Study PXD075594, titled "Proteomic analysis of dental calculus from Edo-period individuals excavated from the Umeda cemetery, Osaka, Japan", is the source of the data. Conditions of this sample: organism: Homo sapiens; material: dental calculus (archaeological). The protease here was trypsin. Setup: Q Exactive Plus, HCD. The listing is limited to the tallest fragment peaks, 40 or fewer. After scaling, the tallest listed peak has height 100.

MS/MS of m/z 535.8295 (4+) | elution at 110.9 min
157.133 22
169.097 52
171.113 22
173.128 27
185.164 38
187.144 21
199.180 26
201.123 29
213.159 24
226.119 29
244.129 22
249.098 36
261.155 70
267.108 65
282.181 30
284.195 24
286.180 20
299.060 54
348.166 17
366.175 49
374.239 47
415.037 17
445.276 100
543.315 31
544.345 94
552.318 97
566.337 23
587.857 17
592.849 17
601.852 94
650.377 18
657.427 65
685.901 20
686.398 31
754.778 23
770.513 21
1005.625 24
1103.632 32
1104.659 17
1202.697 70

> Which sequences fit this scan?
#1 EHVLLARQVGVPALLVALNK - very high

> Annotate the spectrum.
{"261.155": "y2 +NK", "374.239": "y3 +L", "445.276": "y4 +A", "544.345": "y5 +V", "657.427": "y6 +L", "770.513": "y7 +L", "267.108": "b2 +EH", "366.175": "b3 +V", "1103.632": "b10", "552.318": "b10(2+)", "1202.697": "b11 +V", "601.852": "b11(2+)", "650.377": "b12(2+) +P", "685.901": "b13(2+) +A", "244.129": "y2-NH3", "249.098": "b2-H2O", "348.166": "b3-H2O", "543.315": "b10-H2O(2+)", "592.849": "b11-H2O(2+)", "169.097": "int(PA)", "171.113": "int(VA)", "185.164": "int(VL-CO)", "213.159": "int(VL)", "282.181": "int(PAL)", "284.195": "int(LVA)", "686.398": "b13(2+)+i"}

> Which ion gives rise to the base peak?
The ion y4 gives the peak at m/z 445.276; it corresponds to the last 4 residues (ALNK), charge 1+.

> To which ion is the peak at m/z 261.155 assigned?
m/z 261.155 is y2: the last 2 residues (NK), charge 1+.

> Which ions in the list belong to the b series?
b2, b3, b10, b11, b12 and b13.

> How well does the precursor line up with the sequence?
Calculation gives m/z 535.8296, hence an error of -0.1 ppm.